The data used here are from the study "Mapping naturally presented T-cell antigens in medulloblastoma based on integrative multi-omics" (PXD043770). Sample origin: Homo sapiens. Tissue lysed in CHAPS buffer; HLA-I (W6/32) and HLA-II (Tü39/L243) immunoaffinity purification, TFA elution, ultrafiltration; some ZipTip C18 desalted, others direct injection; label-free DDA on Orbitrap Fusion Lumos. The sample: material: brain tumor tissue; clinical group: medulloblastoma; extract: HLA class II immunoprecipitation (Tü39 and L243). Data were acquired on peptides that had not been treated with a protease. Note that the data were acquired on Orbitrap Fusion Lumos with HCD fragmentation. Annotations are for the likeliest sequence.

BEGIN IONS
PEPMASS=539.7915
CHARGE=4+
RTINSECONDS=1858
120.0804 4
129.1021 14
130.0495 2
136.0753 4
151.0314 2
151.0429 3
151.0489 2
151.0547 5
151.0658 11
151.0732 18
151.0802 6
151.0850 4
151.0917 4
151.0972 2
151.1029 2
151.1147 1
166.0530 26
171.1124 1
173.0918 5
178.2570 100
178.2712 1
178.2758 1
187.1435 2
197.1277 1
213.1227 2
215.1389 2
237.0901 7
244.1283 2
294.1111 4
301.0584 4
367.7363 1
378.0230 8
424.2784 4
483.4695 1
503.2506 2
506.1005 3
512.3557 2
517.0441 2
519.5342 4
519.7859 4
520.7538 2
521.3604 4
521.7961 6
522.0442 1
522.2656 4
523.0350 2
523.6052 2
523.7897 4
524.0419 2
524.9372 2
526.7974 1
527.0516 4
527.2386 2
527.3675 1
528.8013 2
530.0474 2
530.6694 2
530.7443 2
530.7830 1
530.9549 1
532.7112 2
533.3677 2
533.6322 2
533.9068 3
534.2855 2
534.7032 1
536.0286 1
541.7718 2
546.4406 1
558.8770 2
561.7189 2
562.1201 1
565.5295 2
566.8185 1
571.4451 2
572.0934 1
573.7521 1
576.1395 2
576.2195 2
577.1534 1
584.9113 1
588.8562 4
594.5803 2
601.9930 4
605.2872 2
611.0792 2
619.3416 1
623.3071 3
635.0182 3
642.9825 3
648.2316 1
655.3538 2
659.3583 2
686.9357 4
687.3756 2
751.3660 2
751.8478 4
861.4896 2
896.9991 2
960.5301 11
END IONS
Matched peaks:
166.0530,y1+ +M[+15.9949]
237.0901,y2+ +A
294.1111,y3+ +G
367.7363,b7++
424.2784,b8++ +L
588.8562,b11++ +TID
960.5301,b19++
173.0918,y2-CH4SO+
523.7897,precursor-CH4SO++++
524.0419,precursor-CH4SO++++ M+1
Proposed peptide: KAVHKAVLTIDEKGTEAAGAM[+15.9949], good, 90%
Mods: oxidation on M21
Error: +2.9 ppm
Matched intensity: 17%
Backbone bonds with an ion: 6 of 20
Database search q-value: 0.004
Source protein: Alpha-1-antitrypsin (SERPINA1, P01009)
Neutral mass: 2155.137 Da